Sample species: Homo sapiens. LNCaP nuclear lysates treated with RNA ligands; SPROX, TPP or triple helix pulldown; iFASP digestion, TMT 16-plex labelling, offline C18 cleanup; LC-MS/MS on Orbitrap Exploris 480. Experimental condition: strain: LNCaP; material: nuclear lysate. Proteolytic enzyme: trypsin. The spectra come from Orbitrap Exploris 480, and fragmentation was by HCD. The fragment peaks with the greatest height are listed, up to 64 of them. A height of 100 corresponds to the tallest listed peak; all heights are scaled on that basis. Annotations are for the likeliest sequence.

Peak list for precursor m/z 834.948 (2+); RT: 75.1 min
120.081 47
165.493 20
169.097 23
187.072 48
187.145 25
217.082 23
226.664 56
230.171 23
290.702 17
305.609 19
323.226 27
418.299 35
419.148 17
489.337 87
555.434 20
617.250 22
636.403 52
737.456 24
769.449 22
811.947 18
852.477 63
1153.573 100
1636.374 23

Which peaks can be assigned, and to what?
418.30: b1
489.34: b2
636.40: b3
737.46: b4
852.48: b5
1153.57: b8
187.07: internal-DA
217.08: internal-TD
120.08: imm(F)

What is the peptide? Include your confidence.
[+304.2071]-IAFTDADDVAILT (prob. 0.99)

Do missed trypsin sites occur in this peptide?
No.